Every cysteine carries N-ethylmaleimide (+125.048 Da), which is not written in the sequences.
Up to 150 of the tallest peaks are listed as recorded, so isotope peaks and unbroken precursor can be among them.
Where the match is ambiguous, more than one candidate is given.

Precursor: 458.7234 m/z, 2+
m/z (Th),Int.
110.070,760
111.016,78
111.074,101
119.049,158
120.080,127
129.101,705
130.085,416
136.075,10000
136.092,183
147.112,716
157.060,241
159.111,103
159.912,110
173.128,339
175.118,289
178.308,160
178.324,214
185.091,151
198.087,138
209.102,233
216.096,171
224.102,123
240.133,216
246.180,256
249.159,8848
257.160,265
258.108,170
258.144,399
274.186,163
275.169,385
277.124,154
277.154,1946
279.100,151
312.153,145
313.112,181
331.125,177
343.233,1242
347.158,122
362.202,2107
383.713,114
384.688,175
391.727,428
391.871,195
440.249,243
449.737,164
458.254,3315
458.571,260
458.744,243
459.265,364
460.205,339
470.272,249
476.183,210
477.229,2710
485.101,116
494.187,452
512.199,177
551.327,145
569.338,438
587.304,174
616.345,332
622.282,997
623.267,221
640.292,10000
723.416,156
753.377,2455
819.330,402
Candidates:
* YLYDSQK	0.99
Elemental formula: C42H61N9O14; Monoisotopic mass: 915.4338 Da; Share of listed intensity explained: 75%; Bond coverage: 6 of 6; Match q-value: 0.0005; Stretches of unproven order: none
Fragment assignments:
129.101  y1-H2O
130.085  y1-NH3
136.075  imm. Y
147.112  y1
198.087  SQ-H2O internal
216.096  SQ internal
249.159  a2
257.160  y2-H2O
258.144  y2-NH3
275.169  y2
277.154  b2
313.112  DSQ-H2O internal
331.125  DSQ internal
362.202  y3
477.229  y4
494.187  YDSQ internal
622.282  y5-H2O
623.267  y5-NH3
640.292  y5
753.377  y6

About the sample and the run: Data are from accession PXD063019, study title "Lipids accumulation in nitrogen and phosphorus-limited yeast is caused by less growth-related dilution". The study covers Yarrowia lipolytica and Rhodotorula toruloides. Experimental condition: strain: IFO0880; material: cells; method: label-free data-dependent acquisition, Orbitrap Fusion Lumos. Peptides were produced with trypsin as the protease. For these spectra the fragmentation method was HCD.